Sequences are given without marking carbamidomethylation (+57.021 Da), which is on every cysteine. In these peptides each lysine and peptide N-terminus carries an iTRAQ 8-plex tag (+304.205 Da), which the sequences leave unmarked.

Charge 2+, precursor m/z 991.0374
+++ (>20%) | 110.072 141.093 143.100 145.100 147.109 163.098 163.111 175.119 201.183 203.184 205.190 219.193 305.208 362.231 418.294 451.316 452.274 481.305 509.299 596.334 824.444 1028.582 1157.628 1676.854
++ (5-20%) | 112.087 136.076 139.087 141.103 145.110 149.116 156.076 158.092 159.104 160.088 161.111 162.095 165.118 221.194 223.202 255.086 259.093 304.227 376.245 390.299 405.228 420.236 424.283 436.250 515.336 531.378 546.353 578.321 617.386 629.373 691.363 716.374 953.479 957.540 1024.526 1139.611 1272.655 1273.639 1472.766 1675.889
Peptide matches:
* GFSLDEATNLNGGLLR (99%)
Calculated mass: 1980.0583 Da
Backbone bonds with an ion: 10 of 15
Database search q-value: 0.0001
Taxon: Homo sapiens
Measured neutral mass: 1980.060 Da
Residues whose order the peaks leave open: T8-L10, G12-L15
Interpreted peaks: {"175.119": "y1", "362.231": "b1", "1676.854": "b14-NH3", "1157.628": "y11", "824.444": "b5", "481.305": "a2", "509.299": "b2", "1028.582": "y10", "596.334": "b3", "420.236": "y8-NH3²⁺", "1472.766": "y14", "158.092": "y1-NH3", "1272.655": "y12", "953.479": "b6", "957.540": "y9", "629.373": "y6", "515.336": "y5", "578.321": "b3-H2O", "1024.526": "b7", "112.087": "R-NH3 immonium", "1139.611": "y11-H2O"}

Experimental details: Biological source: Homo sapiens. Sample details: material: uterosacral ligament connective tissue. The protein sample was treated with trypsin for digestion. The mass spectrometer used for acquisition was Q Exactive.